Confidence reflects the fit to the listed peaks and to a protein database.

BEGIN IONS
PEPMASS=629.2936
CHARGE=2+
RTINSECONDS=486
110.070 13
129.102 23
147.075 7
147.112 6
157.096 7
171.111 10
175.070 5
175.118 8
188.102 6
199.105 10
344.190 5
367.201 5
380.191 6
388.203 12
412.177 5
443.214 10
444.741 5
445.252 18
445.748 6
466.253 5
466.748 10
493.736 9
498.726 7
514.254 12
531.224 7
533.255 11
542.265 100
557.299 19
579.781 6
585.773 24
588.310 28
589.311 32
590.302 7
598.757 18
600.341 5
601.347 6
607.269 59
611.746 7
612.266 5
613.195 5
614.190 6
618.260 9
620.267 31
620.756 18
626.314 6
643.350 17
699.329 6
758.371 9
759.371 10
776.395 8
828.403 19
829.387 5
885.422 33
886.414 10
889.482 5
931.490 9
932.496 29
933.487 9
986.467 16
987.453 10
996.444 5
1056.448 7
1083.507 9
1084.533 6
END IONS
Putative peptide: SSPTGPLSSC(+57.02)HK [0.99]
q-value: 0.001
Organism: Homo sapiens
Neutral mass: 1256.573 Da
Order taken from the database: P6-L7, S9-H11
Labelled peaks: imm. H (110.070) | y1-H2O (129.102) | a2 (147.075) | y1 (147.112) | b2 (175.070) | b5-H2O (412.177) | y8 2+ (443.214) | y9 2+ (493.736) | y4 (531.224) | y10-H2O 2+ (533.255) | y10 2+ (542.265) | y11 2+ (585.773) | y5 (618.260) | y7 (828.403) | y8 (885.422) | y9 (986.467) | y10 (1083.507)

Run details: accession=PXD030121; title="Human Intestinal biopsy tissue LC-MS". Sample origin: Homo sapiens. Cleavage enzyme: trypsin. Which instrument and fragmentation? Orbitrap Exploris 480 and HCD.